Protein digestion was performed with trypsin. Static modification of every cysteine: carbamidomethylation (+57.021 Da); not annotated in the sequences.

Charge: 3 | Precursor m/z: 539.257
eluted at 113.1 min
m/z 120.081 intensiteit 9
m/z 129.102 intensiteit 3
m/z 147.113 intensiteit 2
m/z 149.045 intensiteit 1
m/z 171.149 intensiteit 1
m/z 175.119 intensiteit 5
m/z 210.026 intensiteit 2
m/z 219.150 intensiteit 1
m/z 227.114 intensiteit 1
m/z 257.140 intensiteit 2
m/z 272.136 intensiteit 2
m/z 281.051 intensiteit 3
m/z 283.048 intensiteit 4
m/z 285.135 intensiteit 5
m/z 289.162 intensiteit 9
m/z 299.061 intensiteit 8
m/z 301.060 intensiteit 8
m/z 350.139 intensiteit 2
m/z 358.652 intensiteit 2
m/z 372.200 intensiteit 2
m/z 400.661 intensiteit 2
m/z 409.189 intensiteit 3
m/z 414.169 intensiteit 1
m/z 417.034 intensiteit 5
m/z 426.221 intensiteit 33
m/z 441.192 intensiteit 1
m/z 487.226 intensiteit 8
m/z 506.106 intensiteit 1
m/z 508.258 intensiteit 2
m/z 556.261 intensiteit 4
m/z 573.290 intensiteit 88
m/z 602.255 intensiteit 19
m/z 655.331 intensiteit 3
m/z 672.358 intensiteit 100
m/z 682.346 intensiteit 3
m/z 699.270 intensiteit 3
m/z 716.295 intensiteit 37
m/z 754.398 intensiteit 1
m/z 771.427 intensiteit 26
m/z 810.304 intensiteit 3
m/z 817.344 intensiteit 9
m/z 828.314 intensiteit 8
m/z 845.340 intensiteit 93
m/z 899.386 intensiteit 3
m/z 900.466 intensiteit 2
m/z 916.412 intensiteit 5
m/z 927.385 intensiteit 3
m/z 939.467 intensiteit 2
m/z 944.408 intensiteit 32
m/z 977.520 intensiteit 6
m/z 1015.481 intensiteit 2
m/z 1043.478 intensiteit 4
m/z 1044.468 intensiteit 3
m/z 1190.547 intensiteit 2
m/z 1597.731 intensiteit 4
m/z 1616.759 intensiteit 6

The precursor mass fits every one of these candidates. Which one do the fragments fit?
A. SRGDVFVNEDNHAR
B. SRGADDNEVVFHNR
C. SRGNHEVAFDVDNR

Option: B; peptide: SRGADDNEVVFHNR.

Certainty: very strong
Annotated peaks:
175.119	y1
289.162	y2
426.221	y3
573.290	y4
672.358	y5
771.427	y6
900.466	y7
372.200	b4
487.226	b5
602.255	b6
716.295	b7
358.652	b7++
845.340	b8
944.408	b9
1043.478	b10
1190.547	b11
272.136	y2-NH3
556.261	y4-NH3
655.331	y5-NH3
754.398	y6-NH3
227.114	b2-NH3
699.270	b7-NH3
350.139	b7-NH3++
828.314	b8-NH3
414.169	b8-H2O++
927.385	b9-NH3
817.344	a8
916.412	a9
1015.481	a10
257.140	int FH-CO
285.135	int FH
120.081	F immonium